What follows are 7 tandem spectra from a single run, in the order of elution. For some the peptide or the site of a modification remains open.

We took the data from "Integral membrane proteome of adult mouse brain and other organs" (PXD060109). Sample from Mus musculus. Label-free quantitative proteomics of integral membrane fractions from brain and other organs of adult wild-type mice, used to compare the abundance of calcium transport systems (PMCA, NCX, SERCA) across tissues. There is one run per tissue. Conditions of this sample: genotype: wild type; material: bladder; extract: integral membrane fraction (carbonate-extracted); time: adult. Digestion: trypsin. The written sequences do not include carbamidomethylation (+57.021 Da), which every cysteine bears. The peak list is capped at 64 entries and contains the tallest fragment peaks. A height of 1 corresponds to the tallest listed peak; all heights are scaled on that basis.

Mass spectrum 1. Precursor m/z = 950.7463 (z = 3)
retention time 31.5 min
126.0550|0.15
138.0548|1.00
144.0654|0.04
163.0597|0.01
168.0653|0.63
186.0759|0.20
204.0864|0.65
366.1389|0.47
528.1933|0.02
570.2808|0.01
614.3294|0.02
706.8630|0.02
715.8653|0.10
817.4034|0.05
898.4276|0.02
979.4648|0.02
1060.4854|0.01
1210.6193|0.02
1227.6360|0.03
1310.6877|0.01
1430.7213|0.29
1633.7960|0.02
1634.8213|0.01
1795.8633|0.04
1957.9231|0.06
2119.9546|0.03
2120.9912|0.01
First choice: no confident match

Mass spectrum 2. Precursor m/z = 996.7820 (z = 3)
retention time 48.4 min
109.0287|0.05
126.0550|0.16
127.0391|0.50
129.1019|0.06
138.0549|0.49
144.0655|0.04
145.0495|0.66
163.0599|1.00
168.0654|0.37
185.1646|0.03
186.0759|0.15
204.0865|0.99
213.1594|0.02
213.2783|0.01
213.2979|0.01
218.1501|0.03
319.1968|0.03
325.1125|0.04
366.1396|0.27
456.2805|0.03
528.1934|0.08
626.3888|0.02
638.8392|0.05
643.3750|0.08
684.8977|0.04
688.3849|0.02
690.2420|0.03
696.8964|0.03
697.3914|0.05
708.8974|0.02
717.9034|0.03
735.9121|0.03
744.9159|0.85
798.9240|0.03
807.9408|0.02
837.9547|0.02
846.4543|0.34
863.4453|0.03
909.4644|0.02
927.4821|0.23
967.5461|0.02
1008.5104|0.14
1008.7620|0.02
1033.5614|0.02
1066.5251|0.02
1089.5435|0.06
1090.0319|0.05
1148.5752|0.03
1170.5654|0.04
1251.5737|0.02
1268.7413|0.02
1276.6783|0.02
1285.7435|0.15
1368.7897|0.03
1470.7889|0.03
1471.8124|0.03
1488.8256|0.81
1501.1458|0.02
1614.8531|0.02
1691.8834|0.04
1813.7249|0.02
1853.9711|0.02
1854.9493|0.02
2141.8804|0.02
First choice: VLKDAVNN(HexNAc2Hex8)ITAK (prob. 90%)
Calculated monoisotopic mass: 2987.3215 Da
Precursor mass error: +0.9 ppm
Intensity explained: 62%
Backbone bonds with an ion: 5 of 11
Peak annotations:
109.0287|0.05 "unassigned"
126.0550|0.16 "unassigned"
127.0391|0.50 "unassigned"
129.1019|0.06 "y1-H2O"
138.0549|0.49 "HexNAc fragment"
144.0655|0.04 "HexNAc fragment"
145.0495|0.66 "unassigned"
163.0599|1.00 "unassigned"
168.0654|0.37 "HexNAc-2H2O"
185.1646|0.03 "a2"
186.0759|0.15 "HexNAc-H2O"
204.0865|0.99 "HexNAc"
213.1594|0.02 "b2"
213.2783|0.01 "unassigned"
213.2979|0.01 "unassigned"
218.1501|0.03 "y2"
319.1968|0.03 "y3"
325.1125|0.04 "unassigned"
366.1396|0.27 "HexHexNAc"
456.2805|0.03 "b4"
528.1934|0.08 "Hex2HexNAc"
626.3888|0.02 "b6"
638.8392|0.05 "unassigned"
643.3750|0.08 "Y0(2+)"
684.8977|0.04 "unassigned"
688.3849|0.02 "unassigned"
690.2420|0.03 "unassigned"
696.8964|0.03 "unassigned"
697.3914|0.05 "unassigned"
708.8974|0.02 "unassigned"
717.9034|0.03 "unassigned"
735.9121|0.03 "unassigned"
744.9159|0.85 "Y1(2+)"
798.9240|0.03 "unassigned"
807.9408|0.02 "unassigned"
837.9547|0.02 "unassigned"
846.4543|0.34 "Y2(2+)"
863.4453|0.03 "unassigned"
909.4644|0.02 "unassigned"
927.4821|0.23 "y9-H2O"
967.5461|0.02 "b9"
1008.5104|0.14 "Y4(2+)"
1008.7620|0.02 "unassigned"
1033.5614|0.02 "unassigned"
1066.5251|0.02 "unassigned"
1089.5435|0.06 "Y5(2+)"
1090.0319|0.05 "unassigned"
1148.5752|0.03 "unassigned"
1170.5654|0.04 "unassigned"
1251.5737|0.02 "unassigned"
1268.7413|0.02 "unassigned"
1276.6783|0.02 "unassigned"
1285.7435|0.15 "Y0"
1368.7897|0.03 "unassigned"
1470.7889|0.03 "unassigned"
1471.8124|0.03 "unassigned"
1488.8256|0.81 "Y1"
1501.1458|0.02 "unassigned"
1614.8531|0.02 "unassigned"
1691.8834|0.04 "unassigned"
1813.7249|0.02 "unassigned"
1853.9711|0.02 "Y3"
1854.9493|0.02 "unassigned"
2141.8804|0.02 "unassigned"

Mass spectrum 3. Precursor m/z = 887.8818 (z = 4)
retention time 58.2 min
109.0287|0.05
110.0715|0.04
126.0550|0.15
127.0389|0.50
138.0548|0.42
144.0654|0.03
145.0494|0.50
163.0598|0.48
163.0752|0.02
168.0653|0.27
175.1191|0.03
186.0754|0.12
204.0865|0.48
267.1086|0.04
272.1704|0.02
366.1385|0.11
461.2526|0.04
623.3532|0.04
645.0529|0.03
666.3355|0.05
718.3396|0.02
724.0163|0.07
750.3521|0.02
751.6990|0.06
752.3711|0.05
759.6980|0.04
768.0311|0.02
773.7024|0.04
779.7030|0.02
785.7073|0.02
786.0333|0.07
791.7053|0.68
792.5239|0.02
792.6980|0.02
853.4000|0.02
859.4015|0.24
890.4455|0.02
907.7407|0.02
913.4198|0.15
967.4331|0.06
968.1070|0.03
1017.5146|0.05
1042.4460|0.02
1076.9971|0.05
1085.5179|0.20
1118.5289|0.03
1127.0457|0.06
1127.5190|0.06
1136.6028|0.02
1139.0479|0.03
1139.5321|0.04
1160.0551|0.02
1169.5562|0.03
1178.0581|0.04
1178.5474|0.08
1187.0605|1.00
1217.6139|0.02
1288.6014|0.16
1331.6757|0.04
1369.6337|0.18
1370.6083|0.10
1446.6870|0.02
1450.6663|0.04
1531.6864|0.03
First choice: HEN(HexNAc2Hex6)NTKDNSIQHEFSLTR (prob. 90%)
Calculated monoisotopic mass: 3547.4956 Da
Precursor mass error: +0.7 ppm
Intensity explained: 61%
Backbone bonds with an ion: 7 of 17
Peak annotations:
109.0287|0.05 "unassigned"
110.0715|0.04 "H immonium"
126.0550|0.15 "unassigned"
127.0389|0.50 "unassigned"
138.0548|0.42 "HexNAc fragment"
144.0654|0.03 "HexNAc fragment"
145.0494|0.50 "unassigned"
163.0598|0.48 "unassigned"
163.0752|0.02 "unassigned"
168.0653|0.27 "HexNAc-2H2O"
175.1191|0.03 "y1"
186.0754|0.12 "HexNAc-H2O"
204.0865|0.48 "HexNAc"
267.1086|0.04 "b2"
272.1704|0.02 "unassigned"
366.1385|0.11 "HexHexNAc"
461.2526|0.04 "unassigned"
623.3532|0.04 "y5"
645.0529|0.03 "unassigned"
666.3355|0.05 "y11(2+)"
718.3396|0.02 "unassigned"
724.0163|0.07 "Y0(3+)"
750.3521|0.02 "unassigned"
751.6990|0.06 "unassigned"
752.3711|0.05 "unassigned"
759.6980|0.04 "unassigned"
768.0311|0.02 "unassigned"
773.7024|0.04 "unassigned"
779.7030|0.02 "unassigned"
785.7073|0.02 "unassigned"
786.0333|0.07 "unassigned"
791.7053|0.68 "Y1(3+)"
792.5239|0.02 "unassigned"
792.6980|0.02 "unassigned"
853.4000|0.02 "unassigned"
859.4015|0.24 "Y2(3+)"
890.4455|0.02 "unassigned"
907.7407|0.02 "unassigned"
913.4198|0.15 "Y3(3+)"
967.4331|0.06 "Y4(3+)"
968.1070|0.03 "unassigned"
1017.5146|0.05 "y8"
1042.4460|0.02 "unassigned"
1076.9971|0.05 "unassigned"
1085.5179|0.20 "Y0(2+)"
1118.5289|0.03 "unassigned"
1127.0457|0.06 "unassigned"
1127.5190|0.06 "unassigned"
1136.6028|0.02 "unassigned"
1139.0479|0.03 "unassigned"
1139.5321|0.04 "unassigned"
1160.0551|0.02 "unassigned"
1169.5562|0.03 "unassigned"
1178.0581|0.04 "unassigned"
1178.5474|0.08 "unassigned"
1187.0605|1.00 "Y1(2+)"
1217.6139|0.02 "y10"
1288.6014|0.16 "Y2(2+)"
1331.6757|0.04 "y11"
1369.6337|0.18 "Y3(2+)"
1370.6083|0.10 "unassigned"
1446.6870|0.02 "y12"
1450.6663|0.04 "Y4(2+)"
1531.6864|0.03 "Y5(2+)"

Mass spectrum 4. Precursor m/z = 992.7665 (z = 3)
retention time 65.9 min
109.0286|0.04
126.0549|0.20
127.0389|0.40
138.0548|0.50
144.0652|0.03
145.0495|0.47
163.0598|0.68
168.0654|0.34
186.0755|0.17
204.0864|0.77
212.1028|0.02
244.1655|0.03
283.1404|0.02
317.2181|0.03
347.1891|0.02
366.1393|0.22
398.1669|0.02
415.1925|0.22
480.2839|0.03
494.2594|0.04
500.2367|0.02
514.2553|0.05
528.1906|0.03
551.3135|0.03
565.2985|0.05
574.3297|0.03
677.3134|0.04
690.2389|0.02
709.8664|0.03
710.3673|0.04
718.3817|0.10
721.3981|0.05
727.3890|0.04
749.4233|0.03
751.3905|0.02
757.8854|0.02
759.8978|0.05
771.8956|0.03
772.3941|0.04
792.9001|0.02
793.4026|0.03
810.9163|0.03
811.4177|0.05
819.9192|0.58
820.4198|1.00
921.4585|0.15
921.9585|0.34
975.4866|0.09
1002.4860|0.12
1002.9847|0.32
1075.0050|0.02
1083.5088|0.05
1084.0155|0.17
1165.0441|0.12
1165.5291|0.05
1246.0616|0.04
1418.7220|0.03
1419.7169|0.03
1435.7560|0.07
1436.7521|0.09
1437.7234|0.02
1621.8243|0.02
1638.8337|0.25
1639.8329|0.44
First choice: GELN(HexNAc2Hex7)STLFSSRPK (prob. 90%)
Calculated monoisotopic mass: 2975.2752 Da
Precursor mass error: +0.8 ppm
Intensity explained: 55%
Backbone bonds with an ion: 3 of 12
Peak annotations:
109.0286|0.04 "unassigned"
126.0549|0.20 "unassigned"
127.0389|0.40 "unassigned"
138.0548|0.50 "HexNAc fragment"
144.0652|0.03 "HexNAc fragment"
145.0495|0.47 "unassigned"
163.0598|0.68 "unassigned"
168.0654|0.34 "HexNAc-2H2O"
186.0755|0.17 "HexNAc-H2O"
204.0864|0.77 "HexNAc"
212.1028|0.02 "unassigned"
244.1655|0.03 "y2"
283.1404|0.02 "unassigned"
317.2181|0.03 "unassigned"
347.1891|0.02 "unassigned"
366.1393|0.22 "HexHexNAc"
398.1669|0.02 "unassigned"
415.1925|0.22 "unassigned"
480.2839|0.03 "unassigned"
494.2594|0.04 "unassigned"
500.2367|0.02 "unassigned"
514.2553|0.05 "unassigned"
528.1906|0.03 "Hex2HexNAc"
551.3135|0.03 "unassigned"
565.2985|0.05 "unassigned"
574.3297|0.03 "y5"
677.3134|0.04 "unassigned"
690.2389|0.02 "unassigned"
709.8664|0.03 "unassigned"
710.3673|0.04 "unassigned"
718.3817|0.10 "Y0(2+)"
721.3981|0.05 "y6"
727.3890|0.04 "unassigned"
749.4233|0.03 "unassigned"
751.3905|0.02 "unassigned"
757.8854|0.02 "unassigned"
759.8978|0.05 "unassigned"
771.8956|0.03 "unassigned"
772.3941|0.04 "unassigned"
792.9001|0.02 "unassigned"
793.4026|0.03 "unassigned"
810.9163|0.03 "unassigned"
811.4177|0.05 "unassigned"
819.9192|0.58 "Y1(2+)"
820.4198|1.00 "Y1(2+)+i"
921.4585|0.15 "Y2(2+)"
921.9585|0.34 "unassigned"
975.4866|0.09 "unassigned"
1002.4860|0.12 "Y3(2+)"
1002.9847|0.32 "unassigned"
1075.0050|0.02 "unassigned"
1083.5088|0.05 "Y4(2+)"
1084.0155|0.17 "unassigned"
1165.0441|0.12 "unassigned"
1165.5291|0.05 "unassigned"
1246.0616|0.04 "unassigned"
1418.7220|0.03 "unassigned"
1419.7169|0.03 "unassigned"
1435.7560|0.07 "Y0"
1436.7521|0.09 "Y0+i"
1437.7234|0.02 "unassigned"
1621.8243|0.02 "unassigned"
1638.8337|0.25 "Y1"
1639.8329|0.44 "Y1+i"

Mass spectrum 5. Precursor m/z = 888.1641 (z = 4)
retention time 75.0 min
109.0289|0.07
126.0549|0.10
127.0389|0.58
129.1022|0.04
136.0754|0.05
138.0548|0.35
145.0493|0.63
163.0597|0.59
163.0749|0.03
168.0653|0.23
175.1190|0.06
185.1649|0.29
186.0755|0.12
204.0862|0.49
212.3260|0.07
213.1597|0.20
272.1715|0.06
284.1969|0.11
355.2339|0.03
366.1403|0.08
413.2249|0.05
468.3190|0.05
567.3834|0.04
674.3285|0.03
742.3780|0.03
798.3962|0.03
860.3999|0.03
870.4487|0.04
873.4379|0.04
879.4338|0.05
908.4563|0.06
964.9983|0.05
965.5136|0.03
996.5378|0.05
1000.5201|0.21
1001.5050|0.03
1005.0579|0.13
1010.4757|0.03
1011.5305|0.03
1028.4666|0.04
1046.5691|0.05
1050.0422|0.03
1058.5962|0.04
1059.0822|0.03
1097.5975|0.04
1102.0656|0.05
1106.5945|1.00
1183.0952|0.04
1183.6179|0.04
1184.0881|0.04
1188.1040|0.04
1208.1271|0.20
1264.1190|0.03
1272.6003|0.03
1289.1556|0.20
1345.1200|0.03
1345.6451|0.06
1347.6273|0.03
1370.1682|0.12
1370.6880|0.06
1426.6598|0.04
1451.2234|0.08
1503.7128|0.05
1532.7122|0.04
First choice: LVAIAVIDEKN(HexNAc2Hex7)TSLEHTR (prob. 90%)
Calculated monoisotopic mass: 3548.6238 Da
Precursor mass error: +1.0 ppm
Intensity explained: 49%
Backbone bonds with an ion: 7 of 17
Peak annotations:
109.0289|0.07 "unassigned"
126.0549|0.10 "unassigned"
127.0389|0.58 "unassigned"
129.1022|0.04 "unassigned"
136.0754|0.05 "unassigned"
138.0548|0.35 "HexNAc fragment"
145.0493|0.63 "unassigned"
163.0597|0.59 "unassigned"
163.0749|0.03 "unassigned"
168.0653|0.23 "HexNAc-2H2O"
175.1190|0.06 "y1"
185.1649|0.29 "a2"
186.0755|0.12 "HexNAc-H2O"
204.0862|0.49 "HexNAc"
212.3260|0.07 "unassigned"
213.1597|0.20 "b2"
272.1715|0.06 "unassigned"
284.1969|0.11 "b3"
355.2339|0.03 "internal VAIA"
366.1403|0.08 "HexHexNAc"
413.2249|0.05 "y3"
468.3190|0.05 "b5"
567.3834|0.04 "b6"
674.3285|0.03 "unassigned"
742.3780|0.03 "y6"
798.3962|0.03 "unassigned"
860.3999|0.03 "unassigned"
870.4487|0.04 "unassigned"
873.4379|0.04 "unassigned"
879.4338|0.05 "unassigned"
908.4563|0.06 "unassigned"
964.9983|0.05 "unassigned"
965.5136|0.03 "unassigned"
996.5378|0.05 "unassigned"
1000.5201|0.21 "unassigned"
1001.5050|0.03 "unassigned"
1005.0579|0.13 "Y0(2+)"
1010.4757|0.03 "unassigned"
1011.5305|0.03 "unassigned"
1028.4666|0.04 "unassigned"
1046.5691|0.05 "unassigned"
1050.0422|0.03 "unassigned"
1058.5962|0.04 "unassigned"
1059.0822|0.03 "unassigned"
1097.5975|0.04 "unassigned"
1102.0656|0.05 "unassigned"
1106.5945|1.00 "Y1(2+)"
1183.0952|0.04 "unassigned"
1183.6179|0.04 "unassigned"
1184.0881|0.04 "unassigned"
1188.1040|0.04 "unassigned"
1208.1271|0.20 "Y2(2+)"
1264.1190|0.03 "unassigned"
1272.6003|0.03 "unassigned"
1289.1556|0.20 "Y3(2+)"
1345.1200|0.03 "unassigned"
1345.6451|0.06 "unassigned"
1347.6273|0.03 "unassigned"
1370.1682|0.12 "unassigned"
1370.6880|0.06 "unassigned"
1426.6598|0.04 "unassigned"
1451.2234|0.08 "Y5(2+)"
1503.7128|0.05 "unassigned"
1532.7122|0.04 "unassigned"

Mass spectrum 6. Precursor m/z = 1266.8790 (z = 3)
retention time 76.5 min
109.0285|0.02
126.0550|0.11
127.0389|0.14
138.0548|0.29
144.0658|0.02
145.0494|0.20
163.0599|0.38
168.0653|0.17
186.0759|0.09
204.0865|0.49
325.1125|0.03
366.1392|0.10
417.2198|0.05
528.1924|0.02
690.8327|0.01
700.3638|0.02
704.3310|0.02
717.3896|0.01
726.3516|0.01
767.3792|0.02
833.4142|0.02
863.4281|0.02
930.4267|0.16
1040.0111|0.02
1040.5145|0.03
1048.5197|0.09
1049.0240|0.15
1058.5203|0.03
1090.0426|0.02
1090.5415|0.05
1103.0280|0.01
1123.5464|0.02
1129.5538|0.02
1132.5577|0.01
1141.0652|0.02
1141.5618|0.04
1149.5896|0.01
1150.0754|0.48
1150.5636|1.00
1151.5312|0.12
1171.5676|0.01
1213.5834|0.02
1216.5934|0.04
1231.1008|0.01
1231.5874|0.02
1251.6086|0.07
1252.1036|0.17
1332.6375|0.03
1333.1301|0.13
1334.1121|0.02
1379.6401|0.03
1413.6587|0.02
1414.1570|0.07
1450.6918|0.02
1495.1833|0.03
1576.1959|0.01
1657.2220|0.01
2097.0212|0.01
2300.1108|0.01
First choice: LGN(HexNAc2Hex8)FTLAYSAKPETADNQR (prob. 90%)
Calculated monoisotopic mass: 3797.6148 Da
Precursor mass error: +0.1 ppm
Intensity explained: 41%
Backbone bonds with an ion: 8 of 18
Peak annotations:
109.0285|0.02 "unassigned"
126.0550|0.11 "unassigned"
127.0389|0.14 "unassigned"
138.0548|0.29 "HexNAc fragment"
144.0658|0.02 "HexNAc fragment"
145.0494|0.20 "unassigned"
163.0599|0.38 "unassigned"
168.0653|0.17 "HexNAc-2H2O"
186.0759|0.09 "HexNAc-H2O"
204.0865|0.49 "HexNAc"
325.1125|0.03 "unassigned"
366.1392|0.10 "HexHexNAc"
417.2198|0.05 "y3"
528.1924|0.02 "Hex2HexNAc"
690.8327|0.01 "unassigned"
700.3638|0.02 "b7-NH3"
704.3310|0.02 "y6"
717.3896|0.01 "b7"
726.3516|0.01 "unassigned"
767.3792|0.02 "unassigned"
833.4142|0.02 "unassigned"
863.4281|0.02 "b8-NH3"
930.4267|0.16 "y8"
1040.0111|0.02 "unassigned"
1040.5145|0.03 "y9-H2O"
1048.5197|0.09 "Y0(2+)"
1049.0240|0.15 "Y0(2+)+i"
1058.5203|0.03 "y9"
1090.0426|0.02 "unassigned"
1090.5415|0.05 "unassigned"
1103.0280|0.01 "unassigned"
1123.5464|0.02 "unassigned"
1129.5538|0.02 "y10"
1132.5577|0.01 "unassigned"
1141.0652|0.02 "unassigned"
1141.5618|0.04 "unassigned"
1149.5896|0.01 "b11-NH3"
1150.0754|0.48 "unassigned"
1150.5636|1.00 "unassigned"
1151.5312|0.12 "unassigned"
1171.5676|0.01 "unassigned"
1213.5834|0.02 "unassigned"
1216.5934|0.04 "y11"
1231.1008|0.01 "unassigned"
1231.5874|0.02 "unassigned"
1251.6086|0.07 "Y2(2+)"
1252.1036|0.17 "Y2(2+)+i"
1332.6375|0.03 "Y3(2+)"
1333.1301|0.13 "unassigned"
1334.1121|0.02 "unassigned"
1379.6401|0.03 "y12"
1413.6587|0.02 "Y4(2+)"
1414.1570|0.07 "unassigned"
1450.6918|0.02 "y13"
1495.1833|0.03 "unassigned"
1576.1959|0.01 "unassigned"
1657.2220|0.01 "unassigned"
2097.0212|0.01 "unassigned"
2300.1108|0.01 "unassigned"

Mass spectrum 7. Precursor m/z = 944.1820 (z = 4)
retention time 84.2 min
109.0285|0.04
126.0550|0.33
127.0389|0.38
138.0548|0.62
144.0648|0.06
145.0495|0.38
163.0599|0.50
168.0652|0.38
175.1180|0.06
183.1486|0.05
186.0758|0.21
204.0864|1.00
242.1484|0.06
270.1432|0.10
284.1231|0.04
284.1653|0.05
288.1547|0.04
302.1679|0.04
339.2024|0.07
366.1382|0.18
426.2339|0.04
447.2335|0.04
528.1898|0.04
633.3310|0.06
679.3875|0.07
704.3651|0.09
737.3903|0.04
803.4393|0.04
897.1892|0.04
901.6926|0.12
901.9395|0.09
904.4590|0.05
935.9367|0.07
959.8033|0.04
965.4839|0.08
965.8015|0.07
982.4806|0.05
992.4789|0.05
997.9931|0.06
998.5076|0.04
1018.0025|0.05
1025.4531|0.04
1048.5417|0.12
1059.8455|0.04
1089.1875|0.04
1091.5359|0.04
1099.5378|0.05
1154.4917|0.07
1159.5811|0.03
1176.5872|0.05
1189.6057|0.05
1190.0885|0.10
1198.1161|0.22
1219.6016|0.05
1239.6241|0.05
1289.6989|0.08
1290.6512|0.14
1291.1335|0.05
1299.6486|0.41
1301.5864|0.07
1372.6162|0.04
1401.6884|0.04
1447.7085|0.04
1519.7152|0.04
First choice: VSTLYANN(HexNAc2Hex6)GSVLQGSTVASVYHK (prob. 90%)
Calculated monoisotopic mass: 3772.6936 Da
Precursor mass error: +1.4 ppm
Intensity explained: 51%
Backbone bonds with an ion: 10 of 22
Peak annotations:
109.0285|0.04 "unassigned"
126.0550|0.33 "unassigned"
127.0389|0.38 "unassigned"
138.0548|0.62 "HexNAc fragment"
144.0648|0.06 "HexNAc fragment"
145.0495|0.38 "unassigned"
163.0599|0.50 "unassigned"
168.0652|0.38 "HexNAc-2H2O"
175.1180|0.06 "unassigned"
183.1486|0.05 "unassigned"
186.0758|0.21 "HexNAc-H2O"
204.0864|1.00 "HexNAc"
242.1484|0.06 "internal LQ"
270.1432|0.10 "b3-H2O"
284.1231|0.04 "unassigned"
284.1653|0.05 "unassigned"
288.1547|0.04 "b3"
302.1679|0.04 "y8(3+)"
339.2024|0.07 "unassigned"
366.1382|0.18 "HexHexNAc"
426.2339|0.04 "unassigned"
447.2335|0.04 "y3"
528.1898|0.04 "Hex2HexNAc"
633.3310|0.06 "y5"
679.3875|0.07 "unassigned"
704.3651|0.09 "y6"
737.3903|0.04 "unassigned"
803.4393|0.04 "y7"
897.1892|0.04 "unassigned"
901.6926|0.12 "unassigned"
901.9395|0.09 "unassigned"
904.4590|0.05 "unassigned"
935.9367|0.07 "unassigned"
959.8033|0.04 "unassigned"
965.4839|0.08 "unassigned"
965.8015|0.07 "unassigned"
982.4806|0.05 "unassigned"
992.4789|0.05 "unassigned"
997.9931|0.06 "y19(2+)"
998.5076|0.04 "unassigned"
1018.0025|0.05 "unassigned"
1025.4531|0.04 "unassigned"
1048.5417|0.12 "y10"
1059.8455|0.04 "unassigned"
1089.1875|0.04 "unassigned"
1091.5359|0.04 "unassigned"
1099.5378|0.05 "unassigned"
1154.4917|0.07 "unassigned"
1159.5811|0.03 "y11-NH3"
1176.5872|0.05 "y11"
1189.6057|0.05 "unassigned"
1190.0885|0.10 "unassigned"
1198.1161|0.22 "Y0(2+)"
1219.6016|0.05 "unassigned"
1239.6241|0.05 "unassigned"
1289.6989|0.08 "y12"
1290.6512|0.14 "unassigned"
1291.1335|0.05 "unassigned"
1299.6486|0.41 "Y1(2+)"
1301.5864|0.07 "unassigned"
1372.6162|0.04 "unassigned"
1401.6884|0.04 "unassigned"
1447.7085|0.04 "unassigned"
1519.7152|0.04 "unassigned"